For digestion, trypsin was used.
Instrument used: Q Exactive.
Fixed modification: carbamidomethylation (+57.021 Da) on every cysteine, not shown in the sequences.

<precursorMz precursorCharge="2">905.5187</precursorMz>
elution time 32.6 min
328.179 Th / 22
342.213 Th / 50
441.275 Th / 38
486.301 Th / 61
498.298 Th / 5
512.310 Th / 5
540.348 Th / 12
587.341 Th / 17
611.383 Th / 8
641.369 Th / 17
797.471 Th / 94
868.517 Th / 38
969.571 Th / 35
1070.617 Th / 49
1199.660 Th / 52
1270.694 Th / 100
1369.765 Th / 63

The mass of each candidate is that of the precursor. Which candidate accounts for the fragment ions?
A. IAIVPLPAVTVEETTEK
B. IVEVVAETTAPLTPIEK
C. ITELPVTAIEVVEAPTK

Candidate B: IVEVVAETTAPLTPIEK. Matches (b and y ions) = 0 for A, 12 for B and 0 for C.

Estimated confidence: 99%
Ions assigned: 1270.694 is y12, 797.471 is y7, 1369.765 is y13, 486.301 is y4, 1199.660 is y11, 1070.617 is y10, 868.517 is y8, 441.275 is b4, 969.571 is y9, 587.341 is y5, 540.348 is b5, 611.383 is b6